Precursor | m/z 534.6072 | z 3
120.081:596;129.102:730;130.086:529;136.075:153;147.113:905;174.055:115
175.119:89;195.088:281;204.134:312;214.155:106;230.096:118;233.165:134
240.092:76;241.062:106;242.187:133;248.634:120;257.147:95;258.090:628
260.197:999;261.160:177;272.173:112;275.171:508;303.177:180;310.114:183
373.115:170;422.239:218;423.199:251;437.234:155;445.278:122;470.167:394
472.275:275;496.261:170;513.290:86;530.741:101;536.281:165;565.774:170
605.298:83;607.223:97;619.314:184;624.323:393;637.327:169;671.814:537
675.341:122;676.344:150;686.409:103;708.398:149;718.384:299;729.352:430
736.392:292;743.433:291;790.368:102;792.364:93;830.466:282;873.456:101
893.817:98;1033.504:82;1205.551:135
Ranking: {"HGDIITVHPC[Carbamidomethyl]PDIK": "99%"}
Modified residues: carbamidomethylation on C10 | Monoisotopic mass: 1600.8032 Da | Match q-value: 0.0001 | From protein: Cell division control protein 48 (ASPBRDRAFT_59151, A0A1L9U660) | Location: 114-127 | Order taken from the database: H1-G2, P9-C10, P11-D12
Marked peaks: 129.102: y1-H2O; 130.086: y1-NH3; 147.113: y1; 195.088: b2; 230.096: internal-PC[Carbamidomethyl]-CO; 242.187: y2-H2O; 258.090: internal-PC[Carbamidomethyl]; 260.197: y2; 310.114: b3; 373.115: internal-C[Carbamidomethyl]PD; 423.199: b4; 437.234: b8^2; 470.167: internal-PC[Carbamidomethyl]PD; 472.275: y4; 536.281: b5; 565.774: b10^2; 605.298: b11-H2O^2; 619.314: b6-H2O; 637.327: b6; 671.814: b12^2; 708.398: a7; 718.384: b7-H2O; 729.352: y6; 736.392: b7; 873.456: b8

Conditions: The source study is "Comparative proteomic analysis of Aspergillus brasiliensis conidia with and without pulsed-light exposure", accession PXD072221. The sample under study is from Aspergillus brasiliensis CBS 101740. Sample details: strain: CBS 101740; material: conidia; treatment: untreated control; dose: 0 J/cm2. Digestion: trypsin. MS/MS acquired on Q Exactive HF.